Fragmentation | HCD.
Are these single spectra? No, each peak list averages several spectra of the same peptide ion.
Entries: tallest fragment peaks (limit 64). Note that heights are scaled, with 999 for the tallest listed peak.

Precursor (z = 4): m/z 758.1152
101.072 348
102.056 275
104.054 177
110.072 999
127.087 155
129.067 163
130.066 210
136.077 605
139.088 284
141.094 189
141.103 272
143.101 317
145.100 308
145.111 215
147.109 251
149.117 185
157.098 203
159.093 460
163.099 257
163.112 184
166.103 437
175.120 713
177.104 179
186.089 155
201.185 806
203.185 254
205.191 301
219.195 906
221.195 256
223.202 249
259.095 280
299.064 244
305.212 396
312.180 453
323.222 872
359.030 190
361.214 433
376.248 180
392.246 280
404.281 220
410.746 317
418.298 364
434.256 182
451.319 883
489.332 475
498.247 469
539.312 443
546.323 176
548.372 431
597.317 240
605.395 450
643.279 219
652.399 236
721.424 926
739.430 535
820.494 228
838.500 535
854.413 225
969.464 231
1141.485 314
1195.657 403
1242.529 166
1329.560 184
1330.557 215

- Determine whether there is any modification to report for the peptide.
  Yes - an iTRAQ 8-plex tag on the N-terminus.

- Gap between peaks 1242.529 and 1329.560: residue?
  The gap comes to 87.031. The residue that fits is serine (S), residue mass 87.032.

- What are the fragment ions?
  175.120 y1, 312.180 y2, 498.247 y4, 597.317 y5, 854.413 y7, 969.464 y8, 1141.485 y10, 1242.529 y11, 1329.560 y12, 392.246 b1, 539.312 b2, 652.399 b3, 739.430 b4, 838.500 b5, 721.424 b4-H2O, 820.494 b5-H2O, 186.089 internal-AGG, 101.072 Imm-Q, 102.056 Imm-E, 110.072 Imm-H, 305.212 whole tag, 1330.557 y12 isotope

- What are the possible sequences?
  [iTRAQ8plex]-SFISVIAGGFGTDGSSTGDDQEVGEHR
ID confidence: 98%

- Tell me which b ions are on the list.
  b1, b2, b3, b4 and b5.